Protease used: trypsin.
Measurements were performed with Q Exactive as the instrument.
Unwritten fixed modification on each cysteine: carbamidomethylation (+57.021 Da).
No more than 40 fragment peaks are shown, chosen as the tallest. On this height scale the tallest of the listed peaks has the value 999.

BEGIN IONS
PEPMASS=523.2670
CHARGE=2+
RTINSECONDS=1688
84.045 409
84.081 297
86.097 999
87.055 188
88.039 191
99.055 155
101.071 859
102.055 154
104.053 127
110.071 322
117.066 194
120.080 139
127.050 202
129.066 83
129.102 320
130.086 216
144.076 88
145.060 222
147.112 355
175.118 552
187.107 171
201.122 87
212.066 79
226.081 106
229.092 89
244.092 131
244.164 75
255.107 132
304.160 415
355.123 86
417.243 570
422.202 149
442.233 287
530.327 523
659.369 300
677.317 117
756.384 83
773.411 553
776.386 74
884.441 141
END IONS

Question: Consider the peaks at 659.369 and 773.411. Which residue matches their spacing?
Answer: Gap: 114.042 | Match: asparagine (N) | Residue mass: 114.043

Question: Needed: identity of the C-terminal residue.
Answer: R (arginine).

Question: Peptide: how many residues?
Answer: Residues: 9.

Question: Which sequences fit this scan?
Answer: GSQNELIER [secure, 99%]

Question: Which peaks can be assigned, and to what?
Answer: E-H2O immonium (84.05) | L/I immonium (86.10) | N immonium (87.06) | Q immonium (101.07) | E immonium (102.06) | a2 (117.07) | b2-H2O (127.05) | b2 (145.06) | y1 (175.12) | int NE-H2O (226.08) | int NE (244.09) | b3-H2O (255.11) | y2 (304.16) | y3 (417.24) | y7-H2O^2 (442.23) | y4 (530.33) | y5 (659.37) | y6-NH3 (756.38) | y6 (773.41) | y7-NH3 (884.44)

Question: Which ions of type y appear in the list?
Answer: y1, y2, y3, y4, y5 and y6.

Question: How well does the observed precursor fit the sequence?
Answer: Calculation gives m/z 523.2673, hence an error of -0.5 ppm.